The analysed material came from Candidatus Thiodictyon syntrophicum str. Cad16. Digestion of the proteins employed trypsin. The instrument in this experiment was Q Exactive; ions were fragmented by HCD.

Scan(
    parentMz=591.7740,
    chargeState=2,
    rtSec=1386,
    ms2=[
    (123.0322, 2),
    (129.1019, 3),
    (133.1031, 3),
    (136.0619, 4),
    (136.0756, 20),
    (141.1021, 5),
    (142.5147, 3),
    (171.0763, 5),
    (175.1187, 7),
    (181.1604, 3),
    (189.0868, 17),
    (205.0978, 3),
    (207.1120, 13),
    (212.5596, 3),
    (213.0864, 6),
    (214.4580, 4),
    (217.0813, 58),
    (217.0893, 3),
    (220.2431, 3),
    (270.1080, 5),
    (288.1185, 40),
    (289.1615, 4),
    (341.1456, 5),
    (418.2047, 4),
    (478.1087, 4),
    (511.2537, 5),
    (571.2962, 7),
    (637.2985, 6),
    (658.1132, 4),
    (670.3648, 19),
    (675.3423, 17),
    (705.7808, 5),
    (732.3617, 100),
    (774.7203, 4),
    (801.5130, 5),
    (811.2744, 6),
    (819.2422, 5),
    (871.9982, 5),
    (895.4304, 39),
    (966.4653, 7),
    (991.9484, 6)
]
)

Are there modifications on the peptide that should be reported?
No modification to report.

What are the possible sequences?
TDAYGGSIENR
Probability correct: 99%
Not ruled out: -

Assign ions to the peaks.
y7: 732.3617
b2: 217.0813
b3: 288.1185
y8: 895.4304
immonium Y: 136.0756
y6: 675.3423
a2: 189.0868
y9: 966.4653
y1: 175.1187
b3-H2O: 270.1080
y2: 289.1615
y3: 418.2047
Probably co-isolated: APDGAVVAGGPNR (2+, m/z 590.81): b4 341.1456, b6 511.2537, y6 571.2962, y7 670.3648